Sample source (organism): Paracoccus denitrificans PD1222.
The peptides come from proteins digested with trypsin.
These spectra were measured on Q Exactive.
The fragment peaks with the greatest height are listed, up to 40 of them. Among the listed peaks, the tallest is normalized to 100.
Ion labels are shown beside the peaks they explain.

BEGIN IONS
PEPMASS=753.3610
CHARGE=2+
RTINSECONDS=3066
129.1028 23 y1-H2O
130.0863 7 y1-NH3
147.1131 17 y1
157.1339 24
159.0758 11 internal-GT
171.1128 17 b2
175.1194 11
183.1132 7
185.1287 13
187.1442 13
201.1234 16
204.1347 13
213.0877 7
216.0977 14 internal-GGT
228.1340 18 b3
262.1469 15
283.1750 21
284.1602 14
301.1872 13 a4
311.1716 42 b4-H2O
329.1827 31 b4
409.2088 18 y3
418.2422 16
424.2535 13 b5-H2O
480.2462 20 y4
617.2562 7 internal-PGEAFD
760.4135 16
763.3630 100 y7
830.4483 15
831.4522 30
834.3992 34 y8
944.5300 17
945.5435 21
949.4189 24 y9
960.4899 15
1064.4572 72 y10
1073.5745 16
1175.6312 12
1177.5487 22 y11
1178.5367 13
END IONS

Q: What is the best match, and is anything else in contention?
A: LGGTIDDAPGEAFDK
Conf.: very strong
Close rivals: nothing close

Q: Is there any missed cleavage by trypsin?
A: None present.

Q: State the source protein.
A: tRNA N6-adenosine threonylcarbamoyltransferase (tsaD, A1B3J6), residues 157 to 171.